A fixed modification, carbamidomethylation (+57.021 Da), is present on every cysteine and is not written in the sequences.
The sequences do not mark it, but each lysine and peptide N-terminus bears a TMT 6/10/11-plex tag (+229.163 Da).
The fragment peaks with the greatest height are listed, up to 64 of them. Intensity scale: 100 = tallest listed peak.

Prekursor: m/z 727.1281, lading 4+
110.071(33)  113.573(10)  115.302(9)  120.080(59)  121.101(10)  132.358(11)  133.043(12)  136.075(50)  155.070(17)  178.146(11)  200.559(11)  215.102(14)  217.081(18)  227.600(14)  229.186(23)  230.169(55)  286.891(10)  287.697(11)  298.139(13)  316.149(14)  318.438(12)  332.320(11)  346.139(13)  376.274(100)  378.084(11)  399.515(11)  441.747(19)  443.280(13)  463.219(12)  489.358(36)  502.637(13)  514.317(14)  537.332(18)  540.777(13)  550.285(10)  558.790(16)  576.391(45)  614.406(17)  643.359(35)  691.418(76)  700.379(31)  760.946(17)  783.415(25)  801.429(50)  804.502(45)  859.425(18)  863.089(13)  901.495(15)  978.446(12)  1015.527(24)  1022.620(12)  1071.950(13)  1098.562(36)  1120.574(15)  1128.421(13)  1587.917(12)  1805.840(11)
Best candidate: VNAEGTVDTVFSEVCTYLDSLK - firm, 99%
Elemental formula: C122[13C]8H207N27[15N]2O43S | Calculated mass: 2904.4832 Da | Share of listed intensity explained: 62% | From protein: Adenylate kinase isoenzyme 1 (Ak1, Q9R0Y5) | Residues: 173-194 | Species: Mus musculus | Precursor neutral mass: 2904.483 Da
Fragment assignments:
ion	m/z
y1 +K	376.274
y2 +L	489.358
y3 +S	576.391
y4 +D	691.418
y5 +L	804.502
b2 +VN	443.280
b3 +A	514.317
b4 +E	643.359
b5 +G	700.379
b6 +T	801.429
b8 +VD	1015.527
b6-18	783.415
b9-18	1098.562
VD internal	215.102
DT internal	217.081
TVD-18 internal	298.139
TVD internal	316.149
DTVF internal	463.219
Imm-F	120.080
Imm-C(cam)	133.043
Imm-Y	136.075
cleaved tag	230.169

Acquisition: The origin of the sample is Mus musculus. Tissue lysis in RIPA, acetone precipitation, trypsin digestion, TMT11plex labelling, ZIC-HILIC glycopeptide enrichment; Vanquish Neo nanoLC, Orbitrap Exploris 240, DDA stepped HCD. Sample conditions: strain: C57BL/6N; sex: male and female mixed in TMT set. Protease for the digest: trypsin. Spectra were recorded on Orbitrap Exploris 240 using HCD fragmentation.